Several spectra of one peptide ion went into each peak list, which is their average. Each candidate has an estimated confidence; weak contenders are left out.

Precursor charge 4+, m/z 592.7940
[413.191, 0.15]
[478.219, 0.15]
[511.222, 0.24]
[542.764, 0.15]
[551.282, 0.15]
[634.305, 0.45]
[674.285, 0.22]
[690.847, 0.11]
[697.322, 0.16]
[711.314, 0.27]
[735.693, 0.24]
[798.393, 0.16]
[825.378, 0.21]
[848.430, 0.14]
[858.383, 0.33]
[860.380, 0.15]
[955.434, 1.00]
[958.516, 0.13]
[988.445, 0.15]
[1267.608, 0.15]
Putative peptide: YPFEHVSQLPSKPFC[Carbamidomethyl]FTQR (prob. 99%)
Monoisotopic mass: 2367.1470 Da | Matched intensity: 84% | Order not fixed by the main ion series: P2-H5, P10-K12, F16-R19
Matched peaks: 478.219 = y7++, 511.222 = int. PFEH, 551.282 = y4+, 634.305 = y10++, 674.285 = b5+, 690.847 = y11++, 697.322 = int. PFEHVS, 711.314 = y5+, 735.693 = y18+++, 798.393 = y13++, 858.383 = y6+, 860.380 = b7+, 955.434 = y7+, 988.445 = b8+, 1267.608 = y10+

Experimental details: Taxonomy: Zea mays. Fragmentation was carried out by CID.